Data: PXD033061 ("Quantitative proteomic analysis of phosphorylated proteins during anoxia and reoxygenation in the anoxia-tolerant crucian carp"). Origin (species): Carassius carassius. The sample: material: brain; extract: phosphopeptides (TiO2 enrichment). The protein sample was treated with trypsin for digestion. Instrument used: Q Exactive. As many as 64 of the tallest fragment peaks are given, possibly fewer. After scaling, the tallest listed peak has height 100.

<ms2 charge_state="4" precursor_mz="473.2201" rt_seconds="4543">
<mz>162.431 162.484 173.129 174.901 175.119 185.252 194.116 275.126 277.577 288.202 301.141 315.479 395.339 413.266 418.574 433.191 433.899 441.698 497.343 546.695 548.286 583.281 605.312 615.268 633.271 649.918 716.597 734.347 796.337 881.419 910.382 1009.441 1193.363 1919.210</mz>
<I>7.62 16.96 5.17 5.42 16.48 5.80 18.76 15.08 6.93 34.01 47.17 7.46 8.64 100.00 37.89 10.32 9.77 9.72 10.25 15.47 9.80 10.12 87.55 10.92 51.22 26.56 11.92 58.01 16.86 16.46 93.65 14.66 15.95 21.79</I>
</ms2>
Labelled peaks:
175.119	y(1)
288.202	y(2)
548.286	y(4)
605.312	y(5)
734.347	y(6)
881.419	y(7)
275.126	b(2)
433.191	b(4)
633.271	b(6)
796.337	b(7)
910.382	b(8)
1009.441	b(9)
615.268	b(6)-18
Matches:
1) HHSAAEYNVFEGMELR, near certain, 99%
Chemical formula: C82H120N24O26S
Monoisotopic mass: 1888.8526 Da
Mass error: -0.7 ppm
Cleavages seen: 11 of 15
Residues the ladder does not order: S3-A4, A5-E6, M13-E14